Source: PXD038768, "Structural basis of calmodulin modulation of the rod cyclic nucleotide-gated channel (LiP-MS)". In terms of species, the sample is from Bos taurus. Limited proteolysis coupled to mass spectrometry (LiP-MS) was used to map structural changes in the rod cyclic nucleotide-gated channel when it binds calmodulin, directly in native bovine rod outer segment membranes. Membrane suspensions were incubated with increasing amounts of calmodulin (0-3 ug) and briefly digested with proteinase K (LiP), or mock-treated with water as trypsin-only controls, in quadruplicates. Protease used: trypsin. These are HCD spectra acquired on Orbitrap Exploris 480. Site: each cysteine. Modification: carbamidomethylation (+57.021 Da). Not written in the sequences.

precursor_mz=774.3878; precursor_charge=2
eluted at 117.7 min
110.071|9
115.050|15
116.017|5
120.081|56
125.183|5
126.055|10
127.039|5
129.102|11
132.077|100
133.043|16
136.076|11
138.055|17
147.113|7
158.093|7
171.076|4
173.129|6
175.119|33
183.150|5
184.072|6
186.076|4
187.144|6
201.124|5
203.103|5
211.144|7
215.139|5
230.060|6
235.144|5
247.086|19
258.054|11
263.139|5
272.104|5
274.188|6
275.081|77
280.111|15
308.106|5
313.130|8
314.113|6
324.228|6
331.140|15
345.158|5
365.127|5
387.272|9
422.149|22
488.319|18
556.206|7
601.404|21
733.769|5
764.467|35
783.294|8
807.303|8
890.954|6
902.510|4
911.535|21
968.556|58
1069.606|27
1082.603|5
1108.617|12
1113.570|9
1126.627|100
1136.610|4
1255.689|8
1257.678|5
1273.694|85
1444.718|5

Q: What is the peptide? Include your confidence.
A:
1) NCFGTGFYLTLVR - high, 99%

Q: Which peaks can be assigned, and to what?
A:
mz,ion
175.12,y1+
274.19,y2+
387.27,y3+
488.32,y4+
601.40,y5+
764.47,y6+
911.54,y7+
968.56,y8+
1069.61,y9+
1126.63,y10+
1273.69,y11+
275.08,b2+
422.15,b3+
158.09,y1-NH3+
1108.62,y10-H2O+
1255.69,y11-H2O+
258.05,b2-NH3+
247.09,a2+
187.14,int. LT-CO
215.14,int. LT
280.11,int. CF-CO
308.11,int. CF
365.13,int. CFG
120.08,imm. F
133.04,imm. C(cam)
136.08,imm. Y

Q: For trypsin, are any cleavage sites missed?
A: No site was missed.

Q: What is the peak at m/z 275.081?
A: At m/z 275.081 the ion is b2+, which denotes the first 2 residues (NC), charge 1+.